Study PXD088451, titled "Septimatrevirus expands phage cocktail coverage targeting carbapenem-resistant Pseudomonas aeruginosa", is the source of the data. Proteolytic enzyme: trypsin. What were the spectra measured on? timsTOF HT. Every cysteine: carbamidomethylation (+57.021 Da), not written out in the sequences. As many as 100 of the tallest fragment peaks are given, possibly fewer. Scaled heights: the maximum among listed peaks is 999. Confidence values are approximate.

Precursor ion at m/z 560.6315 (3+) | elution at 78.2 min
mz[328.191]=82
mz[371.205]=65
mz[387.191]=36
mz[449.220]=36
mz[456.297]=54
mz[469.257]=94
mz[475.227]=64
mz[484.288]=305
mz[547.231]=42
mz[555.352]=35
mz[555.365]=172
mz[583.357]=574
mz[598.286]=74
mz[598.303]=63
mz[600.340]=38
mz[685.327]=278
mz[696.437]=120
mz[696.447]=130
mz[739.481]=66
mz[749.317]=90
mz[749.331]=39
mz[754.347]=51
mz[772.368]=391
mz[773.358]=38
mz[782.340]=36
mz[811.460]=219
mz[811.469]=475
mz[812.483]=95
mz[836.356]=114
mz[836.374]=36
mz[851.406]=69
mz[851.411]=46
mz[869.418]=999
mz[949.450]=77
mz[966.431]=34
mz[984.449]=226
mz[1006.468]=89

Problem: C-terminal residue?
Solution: The residue is arginine (R).

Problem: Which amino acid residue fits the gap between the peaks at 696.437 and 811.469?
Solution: Here the gap is 115.032, a match for aspartate (D) with its residue mass of 115.027.

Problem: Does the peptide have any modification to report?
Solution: The answer is no.

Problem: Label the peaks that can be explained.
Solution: 469.257 [y3], 598.303 [y4], 685.327 [y5], 772.368 [y6], 869.418 [y7], 984.449 [y8], 371.205 [b3], 484.288 [b4], 583.357 [b5], 696.437 [b6], 811.469 [b7], 754.347 [y6-18], 851.406 [y7-18], 966.431 [y8-18], 456.297 [a4], 555.365 [a5]

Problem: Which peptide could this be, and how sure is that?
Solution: RDVLVLDPSSEFFR
Est. probability: 99%

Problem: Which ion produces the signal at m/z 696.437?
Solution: The peak at m/z 696.437 is assigned to b6, which represents the first 6 residues (RDVLVL), charge 1+.

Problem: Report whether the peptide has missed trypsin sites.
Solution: 1, located after R1.

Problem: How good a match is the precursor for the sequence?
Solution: A theoretical m/z of 560.6299 puts the error at +2.9 ppm.